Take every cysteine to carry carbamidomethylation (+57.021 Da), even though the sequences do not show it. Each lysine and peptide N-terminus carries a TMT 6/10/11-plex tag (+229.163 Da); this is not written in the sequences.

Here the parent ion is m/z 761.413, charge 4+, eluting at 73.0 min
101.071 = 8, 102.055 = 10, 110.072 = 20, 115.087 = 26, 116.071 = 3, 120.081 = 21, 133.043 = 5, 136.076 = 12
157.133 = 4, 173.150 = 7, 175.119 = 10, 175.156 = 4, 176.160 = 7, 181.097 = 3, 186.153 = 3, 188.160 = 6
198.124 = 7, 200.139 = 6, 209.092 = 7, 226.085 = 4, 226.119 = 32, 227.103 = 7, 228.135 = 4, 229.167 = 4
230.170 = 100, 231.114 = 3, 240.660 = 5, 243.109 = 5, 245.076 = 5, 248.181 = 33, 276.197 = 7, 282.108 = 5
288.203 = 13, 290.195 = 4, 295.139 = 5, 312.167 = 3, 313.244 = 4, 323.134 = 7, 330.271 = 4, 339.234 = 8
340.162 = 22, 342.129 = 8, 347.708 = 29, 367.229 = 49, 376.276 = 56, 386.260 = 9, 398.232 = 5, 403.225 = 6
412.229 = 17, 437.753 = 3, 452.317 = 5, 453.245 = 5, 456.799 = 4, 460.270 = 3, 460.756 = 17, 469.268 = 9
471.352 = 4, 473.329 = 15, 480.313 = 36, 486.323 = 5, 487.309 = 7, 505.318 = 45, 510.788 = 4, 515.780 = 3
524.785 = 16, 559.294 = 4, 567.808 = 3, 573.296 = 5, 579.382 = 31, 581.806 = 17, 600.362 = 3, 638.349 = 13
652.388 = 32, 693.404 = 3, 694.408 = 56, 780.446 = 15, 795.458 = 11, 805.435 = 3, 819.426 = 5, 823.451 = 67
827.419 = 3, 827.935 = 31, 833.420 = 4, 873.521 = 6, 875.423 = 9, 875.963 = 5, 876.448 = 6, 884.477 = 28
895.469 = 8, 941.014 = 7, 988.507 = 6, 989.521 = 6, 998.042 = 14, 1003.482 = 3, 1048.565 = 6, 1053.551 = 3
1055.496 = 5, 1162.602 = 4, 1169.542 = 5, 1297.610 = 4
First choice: HLVDEPQNLIKQNCDQFEK
Posterior probability: 99%
Calculated monoisotopic mass: 3041.6213 Da
Backbone bonds with an ion: 18 of 18
Protein: Albumin (ALB, P02769)
Identified fragments:
230.170 → tag ion
823.451 → b5
694.408 → b4
376.276 → y1
367.229 → b1
505.318 → y2
480.313 → b2
652.388 → y3
226.119 → int PQ
579.382 → b3
827.935 → y9++
347.708 → b4++
884.477 → y10++
340.162 → int PQN
120.081 → imm F
110.072 → imm H
581.806 → b8++
460.756 → b6++
412.229 → b5++
524.785 → b7++
780.446 → y4
998.042 → y12++
638.349 → b9++
795.458 → a5
102.055 → imm E
895.469 → y5
101.071 → imm Q
342.129 → int DEP
339.234 → a1
941.014 → y11++
487.309 → y2-H2O
209.092 → int EP-H2O
227.103 → int EP
198.124 → int PQ-CO
200.139 → int NL-CO
989.521 → y12-NH3++
873.521 → b11++
1048.565 → b7
403.225 → b5-H2O++
453.245 → int PQNL
486.323 → int KQ
243.109 → int QN
875.963 → y10-NH3++
245.076 → int DE
452.317 → a2
573.296 → b8-NH3++
133.043 → imm C(cam)
1055.496 → y6
240.660 → b2++
819.426 → y9-NH3++
1169.542 → y7
471.352 → int IK
290.195 → b3++
228.135 → int NL
1297.610 → y8
1162.602 → b8
1053.551 → y13-NH3++
515.780 → b7-H2O++
600.362 → int KQN
805.435 → b5-H2O

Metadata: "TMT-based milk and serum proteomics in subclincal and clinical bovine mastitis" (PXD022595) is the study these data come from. Source species: Bos taurus. Sample conditions: material: serum. The peptides come from proteins digested with trypsin. MS used: Q Exactive.